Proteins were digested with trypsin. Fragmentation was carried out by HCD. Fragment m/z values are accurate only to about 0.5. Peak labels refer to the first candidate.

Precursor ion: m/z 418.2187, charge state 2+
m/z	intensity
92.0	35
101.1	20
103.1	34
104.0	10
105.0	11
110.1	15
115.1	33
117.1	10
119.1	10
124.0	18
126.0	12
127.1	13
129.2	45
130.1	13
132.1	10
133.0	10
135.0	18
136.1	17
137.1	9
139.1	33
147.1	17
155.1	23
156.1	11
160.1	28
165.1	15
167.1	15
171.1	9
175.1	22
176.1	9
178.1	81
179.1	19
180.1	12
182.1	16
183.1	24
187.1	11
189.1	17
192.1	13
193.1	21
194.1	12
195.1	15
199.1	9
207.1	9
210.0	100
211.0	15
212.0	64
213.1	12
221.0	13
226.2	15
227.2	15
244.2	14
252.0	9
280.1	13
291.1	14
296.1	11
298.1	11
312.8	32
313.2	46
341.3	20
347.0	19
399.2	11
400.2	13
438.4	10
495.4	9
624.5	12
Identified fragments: 115.1 b1 | 129.2 y1-H2O | 147.1 y1 | 212.0 b2 | 226.2 y2-H2O | 244.2 y2 | 312.8 y6++ | 313.2 a3 | 341.3 y3 | 438.4 y4 | 495.4 y5
Best candidate: [Carbamidomethyl]-GPEGPPPK
Confidence: 80%